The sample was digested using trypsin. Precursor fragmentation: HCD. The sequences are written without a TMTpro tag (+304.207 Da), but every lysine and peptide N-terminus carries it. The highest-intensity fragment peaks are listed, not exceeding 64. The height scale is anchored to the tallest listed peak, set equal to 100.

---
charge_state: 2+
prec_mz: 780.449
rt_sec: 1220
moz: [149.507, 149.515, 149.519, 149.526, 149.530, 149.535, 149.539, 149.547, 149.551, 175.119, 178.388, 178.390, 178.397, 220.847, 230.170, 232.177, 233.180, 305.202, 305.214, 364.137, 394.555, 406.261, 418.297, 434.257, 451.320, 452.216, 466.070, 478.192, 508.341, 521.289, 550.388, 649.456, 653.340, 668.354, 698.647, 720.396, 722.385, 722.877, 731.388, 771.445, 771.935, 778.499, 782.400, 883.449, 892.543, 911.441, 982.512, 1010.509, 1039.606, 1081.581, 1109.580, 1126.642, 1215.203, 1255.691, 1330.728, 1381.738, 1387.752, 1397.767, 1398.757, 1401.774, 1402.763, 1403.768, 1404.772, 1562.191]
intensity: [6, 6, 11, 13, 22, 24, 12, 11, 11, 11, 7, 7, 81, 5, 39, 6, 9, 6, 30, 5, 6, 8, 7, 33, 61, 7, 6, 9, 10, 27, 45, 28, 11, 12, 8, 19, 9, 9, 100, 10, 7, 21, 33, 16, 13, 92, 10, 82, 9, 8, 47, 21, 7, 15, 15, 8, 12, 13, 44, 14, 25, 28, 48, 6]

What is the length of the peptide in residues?
Residue count: 8.

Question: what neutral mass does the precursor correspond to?
1558.883 Da, where the mass equals 2 times (m/z − 1.00728).

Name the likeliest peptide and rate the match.
1) ESFNEVVK - confident

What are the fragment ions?
ion	m/z
y1 +K	451.320
y2 +V	550.388
y3 +V	649.456
y4 +E	778.499
y5 +N	892.543
y6 +F	1039.606
y7 +S	1126.642
b1 +E	434.257
b2 +S	521.289
b3 +F	668.354
b4 +N	782.400
b5 +E	911.441
b6 +V	1010.509
b7 +V	1109.580
a1	406.261
a5	883.449
a6	982.512
a7	1081.581
p-H2O++	771.445
p-NH3++	771.935
int(SFNE)	478.192
cleaved tag	305.214

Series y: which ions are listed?
y1, y2, y3, y4, y5, y6 and y7.

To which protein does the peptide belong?
H/ACA ribonucleoprotein complex subunit NHP2 (NHP2, P32495), residues 144 to 151.

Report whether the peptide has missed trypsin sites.
Count: 0.